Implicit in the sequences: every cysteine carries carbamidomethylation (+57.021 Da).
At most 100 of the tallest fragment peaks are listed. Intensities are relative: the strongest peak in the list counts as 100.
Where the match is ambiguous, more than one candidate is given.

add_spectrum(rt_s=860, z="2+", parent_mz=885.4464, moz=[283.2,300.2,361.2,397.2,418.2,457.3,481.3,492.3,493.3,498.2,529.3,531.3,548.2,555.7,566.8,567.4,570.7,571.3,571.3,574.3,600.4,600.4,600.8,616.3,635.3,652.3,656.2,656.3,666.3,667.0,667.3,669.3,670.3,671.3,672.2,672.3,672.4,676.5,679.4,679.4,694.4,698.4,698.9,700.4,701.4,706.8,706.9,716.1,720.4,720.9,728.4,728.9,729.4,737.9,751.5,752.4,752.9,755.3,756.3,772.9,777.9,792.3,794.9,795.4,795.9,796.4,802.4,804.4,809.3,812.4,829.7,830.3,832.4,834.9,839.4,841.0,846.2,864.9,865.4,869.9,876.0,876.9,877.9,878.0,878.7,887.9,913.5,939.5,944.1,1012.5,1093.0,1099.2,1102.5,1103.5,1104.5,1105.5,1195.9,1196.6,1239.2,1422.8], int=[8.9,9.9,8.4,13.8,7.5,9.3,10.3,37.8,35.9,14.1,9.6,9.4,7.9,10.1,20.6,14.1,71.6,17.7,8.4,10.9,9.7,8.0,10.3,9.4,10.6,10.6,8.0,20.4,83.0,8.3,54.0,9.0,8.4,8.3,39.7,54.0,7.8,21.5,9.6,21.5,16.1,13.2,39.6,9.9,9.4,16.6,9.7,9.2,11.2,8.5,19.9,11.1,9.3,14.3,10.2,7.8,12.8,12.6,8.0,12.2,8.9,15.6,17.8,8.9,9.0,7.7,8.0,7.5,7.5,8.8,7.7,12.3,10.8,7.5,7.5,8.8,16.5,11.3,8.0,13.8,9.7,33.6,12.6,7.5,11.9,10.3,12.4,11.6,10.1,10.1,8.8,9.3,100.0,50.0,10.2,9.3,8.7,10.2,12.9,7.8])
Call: KAISEAQESVTKTTNY 90%
Modifications: none
Chemical formula: C75H124N20O29
Theoretical neutral mass: 1768.8843 Da
Mass error: -3.4 ppm
Share of listed intensity explained: 7%
Residues the ladder does not order: K1-E5, S9-K12, T14-Y16
Assigned peaks:
- y3, 397.2
- y8²⁺, 457.3
- y4, 498.2
- b5, 529.3
- b6, 600.4
- a7, 700.4
- b7, 728.4
- y7-NH3, 809.3
- b8-H2O, 839.4
- y8, 913.5

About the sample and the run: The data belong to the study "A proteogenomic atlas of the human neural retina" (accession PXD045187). The sample comes from Homo sapiens. Retina homogenised, reduced/alkylated, in-solution digestion with trypsin, chymotrypsin or LysC+AspN; Evosep One C18 (30 samples/day), timsTOF Pro 2, positive mode dda-PASEF. Digest: chymotrypsin. Instrument for these spectra: timsTOF Pro 2. The fragment scans are low resolution (about ±0.5 m/z).